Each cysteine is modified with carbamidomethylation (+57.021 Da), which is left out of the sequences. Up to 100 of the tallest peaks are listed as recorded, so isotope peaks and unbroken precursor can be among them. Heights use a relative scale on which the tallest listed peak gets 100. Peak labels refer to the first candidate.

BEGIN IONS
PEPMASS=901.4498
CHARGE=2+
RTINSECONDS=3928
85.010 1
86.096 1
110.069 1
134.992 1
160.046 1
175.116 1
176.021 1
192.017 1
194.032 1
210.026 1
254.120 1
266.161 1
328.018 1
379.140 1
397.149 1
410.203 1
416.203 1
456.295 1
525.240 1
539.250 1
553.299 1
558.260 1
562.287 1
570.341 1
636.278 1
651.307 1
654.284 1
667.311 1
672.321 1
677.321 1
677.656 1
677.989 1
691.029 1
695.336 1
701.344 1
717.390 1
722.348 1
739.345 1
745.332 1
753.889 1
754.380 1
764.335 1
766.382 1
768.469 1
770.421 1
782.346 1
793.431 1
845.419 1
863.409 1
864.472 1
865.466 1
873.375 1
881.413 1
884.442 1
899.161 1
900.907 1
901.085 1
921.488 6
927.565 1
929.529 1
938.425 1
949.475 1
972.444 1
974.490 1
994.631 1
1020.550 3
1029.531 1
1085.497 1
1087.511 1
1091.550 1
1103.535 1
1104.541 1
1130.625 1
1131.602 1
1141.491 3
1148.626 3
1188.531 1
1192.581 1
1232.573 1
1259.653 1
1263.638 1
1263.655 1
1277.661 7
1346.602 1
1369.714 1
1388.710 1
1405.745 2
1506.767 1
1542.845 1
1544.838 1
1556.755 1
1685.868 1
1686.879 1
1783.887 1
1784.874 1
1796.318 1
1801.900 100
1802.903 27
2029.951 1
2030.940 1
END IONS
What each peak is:
86.10: immonium L/I
110.07: immonium H
175.12: y1+
379.14: b4-H2O+
397.15: b4+
456.30: y4+
525.24: b5+
553.30: y5-NH3+
570.34: y5+
636.28: b6-H2O+
654.28: b6+
717.39: y6+
722.35: b13++
764.34: b7-H2O+
782.35: b7+
863.41: b8-H2O+
864.47: y7+
881.41: b8+
921.49: y8+
938.43: b9+
1020.55: y9+
1085.50: b10+
1131.60: y10-NH3+
1148.63: y10+
1232.57: b11+
1259.65: y11-H2O+
1277.66: y11+
1346.60: b12+
1388.71: y12-NH3+
1405.75: y12+
1542.85: y13+
1556.76: b14+
1686.88: y15+
1801.90: prec+
1802.90: prec+ isotope
Best match: DGSHKEQVGFFNPIAR (0.90)
Modified residues: none
Chemical formula: C80H120N24O24
Calculated mass: 1800.8907 Da
Precursor mass error: -3.2 ppm
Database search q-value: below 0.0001
Protein's organism: Pseudomonas fluorescens
Observed mass: 1800.885 Da

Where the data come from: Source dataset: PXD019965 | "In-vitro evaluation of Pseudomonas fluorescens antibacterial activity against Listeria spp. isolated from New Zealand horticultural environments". Species sampled: Pseudomonas fluorescens. Enzyme: trypsin. Instrument for these spectra: TripleTOF 6600.